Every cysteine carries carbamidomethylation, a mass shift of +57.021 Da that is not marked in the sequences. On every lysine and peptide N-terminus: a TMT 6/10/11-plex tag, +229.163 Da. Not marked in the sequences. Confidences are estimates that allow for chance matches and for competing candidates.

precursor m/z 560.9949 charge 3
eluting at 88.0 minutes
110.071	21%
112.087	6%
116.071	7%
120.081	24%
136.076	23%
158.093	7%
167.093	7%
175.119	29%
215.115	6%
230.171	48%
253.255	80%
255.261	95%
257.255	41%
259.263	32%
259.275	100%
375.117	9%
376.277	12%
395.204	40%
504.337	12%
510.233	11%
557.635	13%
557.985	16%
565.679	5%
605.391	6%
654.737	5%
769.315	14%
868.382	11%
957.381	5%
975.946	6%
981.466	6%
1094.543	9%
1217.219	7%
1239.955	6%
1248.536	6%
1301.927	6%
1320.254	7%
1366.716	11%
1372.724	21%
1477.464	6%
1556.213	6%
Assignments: 175.119: y1+ +R; 395.204: y3+ +YG; 510.233: y4+ +D; 769.315: y7+ +GSD; 868.382: y8+ +V; 981.466: y9+ +L; 1094.543: y10+ +L; 158.093: y1-NH3+; 215.115: y2-NH3+; 375.117: int(GSDD); 112.087: immonium R-NH3; 136.076: immonium Y; 230.171: intact tag
Match: KLLVGSDDYGR (99%)
Precursor mass error: +1.0 ppm | Intensity explained: 28% | Protein's organism: Mytilus galloprovincialis | Order not shown by the fragments: G5-D7, Y9-G10

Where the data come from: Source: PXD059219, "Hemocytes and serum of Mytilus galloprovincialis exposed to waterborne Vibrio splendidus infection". Species of origin: Mytilus galloprovincialis. Experimental condition: run type: fraction series; material: hemocytes; tmt mix: 5 control and 5 Vibrio splendidus infected pools; fraction: high pH fraction 6. Peptides were generated by digestion with trypsin. Data were collected on LTQ Orbitrap Elite.